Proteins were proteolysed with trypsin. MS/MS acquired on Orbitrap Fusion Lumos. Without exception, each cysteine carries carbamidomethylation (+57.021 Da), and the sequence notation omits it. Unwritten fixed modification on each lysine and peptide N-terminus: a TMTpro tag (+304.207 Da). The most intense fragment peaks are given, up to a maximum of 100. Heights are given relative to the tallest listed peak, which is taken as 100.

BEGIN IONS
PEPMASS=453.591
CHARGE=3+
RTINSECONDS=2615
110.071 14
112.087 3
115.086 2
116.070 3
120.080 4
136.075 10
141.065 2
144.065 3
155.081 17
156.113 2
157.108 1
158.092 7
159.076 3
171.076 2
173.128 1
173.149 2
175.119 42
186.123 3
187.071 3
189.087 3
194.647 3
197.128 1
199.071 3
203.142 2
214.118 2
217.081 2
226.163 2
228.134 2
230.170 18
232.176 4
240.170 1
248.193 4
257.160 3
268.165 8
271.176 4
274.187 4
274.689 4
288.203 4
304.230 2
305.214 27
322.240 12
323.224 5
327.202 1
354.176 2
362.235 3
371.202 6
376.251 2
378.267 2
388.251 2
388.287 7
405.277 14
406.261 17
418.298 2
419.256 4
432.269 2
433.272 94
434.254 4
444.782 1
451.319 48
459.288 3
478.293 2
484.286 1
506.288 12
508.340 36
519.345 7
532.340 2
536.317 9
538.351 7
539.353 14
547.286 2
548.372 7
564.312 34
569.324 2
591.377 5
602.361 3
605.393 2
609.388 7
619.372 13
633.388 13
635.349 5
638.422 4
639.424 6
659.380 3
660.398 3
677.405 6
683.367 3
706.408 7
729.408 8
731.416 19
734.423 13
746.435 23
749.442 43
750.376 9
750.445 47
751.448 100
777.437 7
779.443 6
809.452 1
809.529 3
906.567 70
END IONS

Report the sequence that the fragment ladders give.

The precursor is at m/z 453.591, its charge is 3+, and its neutral mass is 1357.751 Da.

The y-ion series, read from the C-terminus, with a start of 19.018 (water plus a proton):
y1 451.319: +432.301 = K(+304.21)
y2 508.340: +57.021 = G
y3 609.388: +101.048 = T
The last y ion falls 749.37 short of MH+, which corresponds to residues not identified by this step

The b series is read from the N-terminus and starts from a proton (1.007):
b1 433.272: +432.265 = Q with the terminal +304.21
b2 564.312: +131.040 = M
b3 635.349: +71.037 = A
b4 750.376: +115.027 = D
Last b ion to whole peptide (MH+, less water): 590.37 = residues not identified by this step

Calculated mass 1357.752 Da; matched peptide QMADTGK.

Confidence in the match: 98%
Explained peaks:
226.163 → y1++
305.214 → tag ion
405.277 → a1
433.272 → b1
451.319 → y1
508.340 → y2
536.317 → a2
547.286 → b2-NH3
564.312 → b2
591.377 → y3-H2O
609.388 → y3
635.349 → b3
706.408 → y4-H2O
750.376 → b4
777.437 → y5-H2O